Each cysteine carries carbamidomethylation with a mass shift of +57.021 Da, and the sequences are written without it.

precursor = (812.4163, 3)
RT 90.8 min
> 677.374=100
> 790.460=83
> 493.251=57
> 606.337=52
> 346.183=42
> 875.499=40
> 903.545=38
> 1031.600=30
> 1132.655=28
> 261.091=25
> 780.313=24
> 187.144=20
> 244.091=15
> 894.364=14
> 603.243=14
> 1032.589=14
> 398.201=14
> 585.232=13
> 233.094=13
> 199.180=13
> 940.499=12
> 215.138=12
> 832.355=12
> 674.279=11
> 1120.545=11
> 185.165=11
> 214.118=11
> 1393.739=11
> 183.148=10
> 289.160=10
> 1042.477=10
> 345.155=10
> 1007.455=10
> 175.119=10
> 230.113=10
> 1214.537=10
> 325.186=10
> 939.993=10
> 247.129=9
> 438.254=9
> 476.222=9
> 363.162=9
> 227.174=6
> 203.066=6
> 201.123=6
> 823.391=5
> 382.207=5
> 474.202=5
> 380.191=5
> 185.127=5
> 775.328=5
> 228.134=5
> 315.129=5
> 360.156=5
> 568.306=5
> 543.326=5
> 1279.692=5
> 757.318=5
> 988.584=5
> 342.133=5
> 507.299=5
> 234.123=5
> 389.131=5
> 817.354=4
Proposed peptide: EMVNEATGPINFTQLLALFGNR (99%)
Mods: none
Theoretical neutral mass: 2434.2315 Da
Intensity explained: 70%
Taxon: Psylliodes chrysocephalus
Specificity: one end was not made by the enzyme
Order not shown by the fragments: E1-M2, P9-I10
Peak assignments:
175.119	y1
185.127	int(LA)
199.180	int(LL-CO)
214.118	int(VN)
227.174	int(LL)
228.134	int(IN)
230.113	int(TQ)
233.094	a2
244.091	int(NE)
247.129	y4²⁺
261.091	b2
289.160	y2
315.129	int(NEA)
325.186	int(PIN)
346.183	y3
360.156	b3
382.207	int(GPIN)
474.202	b4
476.222	y4-NH3
493.251	y4
585.232	b5-H2O
603.243	b5
606.337	y5
674.279	b6
677.374	y6
757.318	b7-H2O
775.328	b7
790.460	y7
832.355	b8
903.545	y8
1031.600	y9
1042.477	b10
1132.655	y10
1279.692	y11
1393.739	y12

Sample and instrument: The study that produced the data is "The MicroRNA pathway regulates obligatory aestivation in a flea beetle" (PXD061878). Derived from Psylliodes chrysocephalus. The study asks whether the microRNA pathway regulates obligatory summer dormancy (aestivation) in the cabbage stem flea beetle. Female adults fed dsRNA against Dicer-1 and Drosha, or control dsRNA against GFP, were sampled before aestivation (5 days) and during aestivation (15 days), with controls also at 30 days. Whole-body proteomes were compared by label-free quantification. Conditions of this sample: material: whole body, adult females (pool of 4). The digest was prepared with trypsin. Fragment spectra were generated by HCD and measured on Q Exactive.